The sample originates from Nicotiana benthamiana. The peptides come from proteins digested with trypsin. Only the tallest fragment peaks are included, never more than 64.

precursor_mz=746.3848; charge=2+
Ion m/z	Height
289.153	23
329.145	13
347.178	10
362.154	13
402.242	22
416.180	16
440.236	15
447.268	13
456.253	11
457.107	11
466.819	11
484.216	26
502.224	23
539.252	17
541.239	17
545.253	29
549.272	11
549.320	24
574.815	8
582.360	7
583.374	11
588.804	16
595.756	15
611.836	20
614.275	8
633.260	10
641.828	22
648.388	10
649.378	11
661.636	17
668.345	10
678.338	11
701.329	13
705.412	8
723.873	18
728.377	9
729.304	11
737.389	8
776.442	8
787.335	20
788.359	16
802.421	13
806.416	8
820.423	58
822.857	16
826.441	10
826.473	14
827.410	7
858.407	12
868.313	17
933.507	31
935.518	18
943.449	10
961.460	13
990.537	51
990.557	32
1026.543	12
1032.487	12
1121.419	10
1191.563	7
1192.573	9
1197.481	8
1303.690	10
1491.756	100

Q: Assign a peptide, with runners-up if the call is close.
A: TSGAGQGLDGVFLGGR 0.99

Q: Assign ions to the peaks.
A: y4 = 402.242; b6-H2O = 484.216; b6 = 502.224; b7-H2O = 541.239; y5 = 549.320; y6 = 648.388; y7 = 705.412; p-H2O++ = 737.389; y8-H2O = 802.421; y8 = 820.423; y9 = 933.507; b11 = 943.449; y10 = 990.537; y14 = 1303.690; p = 1491.756

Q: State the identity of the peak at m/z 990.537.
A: m/z 990.537 is assigned as y10, that is, the last 10 residues (GLDGVFLGGR), charge 1+.